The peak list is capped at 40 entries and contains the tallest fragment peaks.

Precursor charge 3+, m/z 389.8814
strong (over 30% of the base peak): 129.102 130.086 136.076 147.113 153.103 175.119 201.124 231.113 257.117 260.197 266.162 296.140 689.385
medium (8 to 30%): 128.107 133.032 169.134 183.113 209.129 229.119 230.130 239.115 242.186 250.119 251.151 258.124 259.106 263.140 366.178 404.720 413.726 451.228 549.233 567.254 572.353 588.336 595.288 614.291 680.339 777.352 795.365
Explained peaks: 147.113 is y1 +K, 260.197 is y2 +L, 266.162 is y5^2 +GVD, 588.336 is y6 +G, 689.385 is y7 +T, 413.726 is y8^2 +H, 229.119 is b2 +LD, 129.102 is y1-H2O, 130.086 is y1-NH3, 242.186 is y2-H2O, 404.720 is y8-H2O^2, 201.124 is a2, 366.178 is internal DIH
Candidate: LDIHTGGVDLK (highly likely, 90%)
PTMs: none; Mass error: -6.1 ppm; Bond coverage: 7 of 10; Order not fixed by the main ion series: L1-D2, G7-D9

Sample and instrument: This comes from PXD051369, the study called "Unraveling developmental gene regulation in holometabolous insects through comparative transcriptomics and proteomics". The sample comes from Bombyx mori. Conditions of this sample: material: whole animal; time: pupa, day 3 post-pupation; stage: pupa. enzyme=trypsin. Acquisition: HCD on Orbitrap Exploris 480.